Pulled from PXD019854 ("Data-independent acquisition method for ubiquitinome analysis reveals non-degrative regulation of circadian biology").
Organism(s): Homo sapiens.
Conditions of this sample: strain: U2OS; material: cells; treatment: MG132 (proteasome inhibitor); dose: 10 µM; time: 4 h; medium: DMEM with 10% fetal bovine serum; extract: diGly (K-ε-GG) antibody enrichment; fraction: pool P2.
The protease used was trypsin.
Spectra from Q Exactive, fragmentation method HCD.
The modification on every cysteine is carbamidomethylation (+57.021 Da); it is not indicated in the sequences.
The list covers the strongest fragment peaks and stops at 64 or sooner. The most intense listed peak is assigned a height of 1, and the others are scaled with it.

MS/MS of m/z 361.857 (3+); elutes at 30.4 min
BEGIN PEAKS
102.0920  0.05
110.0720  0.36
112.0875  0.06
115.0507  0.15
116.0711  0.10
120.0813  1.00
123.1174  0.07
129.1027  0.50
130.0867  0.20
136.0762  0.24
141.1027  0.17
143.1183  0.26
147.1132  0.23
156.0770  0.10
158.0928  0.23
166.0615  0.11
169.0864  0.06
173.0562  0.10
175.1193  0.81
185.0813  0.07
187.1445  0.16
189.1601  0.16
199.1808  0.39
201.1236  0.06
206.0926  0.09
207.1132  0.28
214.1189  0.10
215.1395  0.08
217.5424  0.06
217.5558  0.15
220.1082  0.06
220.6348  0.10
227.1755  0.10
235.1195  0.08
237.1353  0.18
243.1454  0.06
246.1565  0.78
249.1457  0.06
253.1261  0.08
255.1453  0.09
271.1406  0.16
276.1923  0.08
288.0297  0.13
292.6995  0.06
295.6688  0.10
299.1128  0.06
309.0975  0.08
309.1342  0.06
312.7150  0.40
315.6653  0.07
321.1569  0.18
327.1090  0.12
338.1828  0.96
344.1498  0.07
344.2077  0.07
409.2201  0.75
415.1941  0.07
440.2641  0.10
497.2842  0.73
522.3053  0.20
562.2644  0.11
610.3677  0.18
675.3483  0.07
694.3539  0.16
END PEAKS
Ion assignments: 175.1193 -> y1; 338.1828 -> y2; 409.2201 -> y3; 522.3053 -> y4; 694.3539 -> y6; 562.2644 -> b4; 675.3483 -> b5; 158.0928 -> y1-NH3; 321.1569 -> y2-NH3; 415.1941 -> int. K(+114.04)GD; 112.0875 -> R-NH3 immonium; 120.0813 -> F immonium; 136.0762 -> Y immonium
Best candidate: FK(+114.04)GDLAYR (0.99)
Modified residues: a diglycine remnant of ubiquitin on K2
Chemical formula: C49H74N14O14
Monoisotopic mass: 1082.5509 Da
Explained intensity: 37%
Precursor neutral mass: 1082.549 Da